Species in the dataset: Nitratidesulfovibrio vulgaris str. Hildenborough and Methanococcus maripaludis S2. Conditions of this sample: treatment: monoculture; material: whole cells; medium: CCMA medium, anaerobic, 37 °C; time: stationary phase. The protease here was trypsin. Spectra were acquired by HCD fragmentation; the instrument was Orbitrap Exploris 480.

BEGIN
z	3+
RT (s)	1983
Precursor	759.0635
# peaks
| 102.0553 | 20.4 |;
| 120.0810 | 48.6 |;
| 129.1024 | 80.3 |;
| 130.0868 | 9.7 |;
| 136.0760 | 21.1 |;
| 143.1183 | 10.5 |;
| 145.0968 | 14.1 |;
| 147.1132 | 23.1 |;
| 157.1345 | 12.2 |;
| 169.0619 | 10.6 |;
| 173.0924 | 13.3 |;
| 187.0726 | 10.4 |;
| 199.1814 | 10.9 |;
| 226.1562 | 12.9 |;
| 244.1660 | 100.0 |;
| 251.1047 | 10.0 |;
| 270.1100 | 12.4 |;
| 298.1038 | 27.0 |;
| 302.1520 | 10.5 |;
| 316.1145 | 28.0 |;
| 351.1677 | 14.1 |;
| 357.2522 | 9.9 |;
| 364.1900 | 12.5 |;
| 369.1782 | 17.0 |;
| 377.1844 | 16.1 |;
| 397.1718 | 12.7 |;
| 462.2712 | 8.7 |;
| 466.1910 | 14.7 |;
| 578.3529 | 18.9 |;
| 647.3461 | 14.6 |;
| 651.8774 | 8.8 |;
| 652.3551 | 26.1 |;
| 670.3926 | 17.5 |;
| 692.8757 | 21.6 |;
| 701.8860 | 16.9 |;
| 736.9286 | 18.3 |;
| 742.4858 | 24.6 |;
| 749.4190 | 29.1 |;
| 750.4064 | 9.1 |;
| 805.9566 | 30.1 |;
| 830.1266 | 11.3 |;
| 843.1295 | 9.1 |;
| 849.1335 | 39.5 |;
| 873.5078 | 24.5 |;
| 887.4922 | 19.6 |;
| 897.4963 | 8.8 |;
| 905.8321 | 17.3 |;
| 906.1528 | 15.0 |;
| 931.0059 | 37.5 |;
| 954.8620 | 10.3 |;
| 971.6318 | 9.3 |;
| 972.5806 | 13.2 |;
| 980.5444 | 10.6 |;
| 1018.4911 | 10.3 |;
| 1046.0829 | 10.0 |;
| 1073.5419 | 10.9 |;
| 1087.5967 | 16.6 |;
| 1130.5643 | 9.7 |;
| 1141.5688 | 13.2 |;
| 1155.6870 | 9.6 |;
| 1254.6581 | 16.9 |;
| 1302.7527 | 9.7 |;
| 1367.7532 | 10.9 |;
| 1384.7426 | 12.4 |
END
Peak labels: y1 +K (147.1132), y2 +P (244.1660), y3 +I (357.2522), y12 (1384.7426), y12++ (692.8757), y13++ +I (749.4190), y14++ +L (805.9566), y15++ +Y (887.4922), y16++ +S (931.0059), y17++ +V (980.5444), b2 +EG (187.0726), b3 +E (316.1145), y1-H2O (129.1024), y1-NH3 (130.0868), y2-H2O (226.1562), b2-H2O (169.0619), b3-H2O (298.1038), b4-H2O (397.1718), a1 (102.0553), int. SYL (364.1900), immonium Y (136.0760)
Sequence: EGEVSYLIDENGEKELLIPK
Estimated probability: 0.99
Modified residues: none
Formula: C101H163N23O36
Intensity explained: 46%
Cleavages seen: 10 of 19
Source protein: Hydrogenase expression/formation protein related (MMP0291, Q6M0H9)
Residues: 379-398
Neutral mass: 2274.169 Da
Residues whose order the peaks leave open: E1-G2, D9-L17